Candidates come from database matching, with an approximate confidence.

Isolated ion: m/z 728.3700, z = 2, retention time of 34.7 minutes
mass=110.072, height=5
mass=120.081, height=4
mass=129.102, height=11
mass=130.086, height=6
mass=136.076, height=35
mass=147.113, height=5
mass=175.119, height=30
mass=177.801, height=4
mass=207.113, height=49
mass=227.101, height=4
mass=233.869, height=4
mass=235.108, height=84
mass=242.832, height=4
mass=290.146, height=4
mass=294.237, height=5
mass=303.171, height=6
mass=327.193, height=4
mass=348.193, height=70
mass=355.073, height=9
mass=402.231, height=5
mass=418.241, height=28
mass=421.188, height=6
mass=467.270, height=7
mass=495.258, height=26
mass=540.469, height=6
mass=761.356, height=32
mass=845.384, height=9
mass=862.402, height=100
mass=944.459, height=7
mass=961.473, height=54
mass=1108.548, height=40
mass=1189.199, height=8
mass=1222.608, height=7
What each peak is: y1 = 175.119 | y2 = 290.146 | y3 = 418.241 | y6 = 761.356 | y7 = 862.402 | y8 = 961.473 | y9 = 1108.548 | b2 = 235.108 | b3 = 348.193 | b4 = 495.258 | y7-NH3 = 845.384 | a2 = 207.113 | F immonium = 120.081 | Y immonium = 136.076
Peptide: AYLFVTNNDKDR
ID confidence: 99%
Modified residues: none
Formula: C64H98N18O21
Theoretical neutral mass: 1454.7154 Da
Precursor mass error: +6.9 ppm
Intensity explained: 83%
Cleavages seen: 8 of 11
Taxon: Homo sapiens
Neutral mass: 1454.725 Da
Residues the ladder does not order: A1-Y2, N7-D9

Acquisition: The specimen is from Homo sapiens. Tandem mass spectra were obtained by HCD.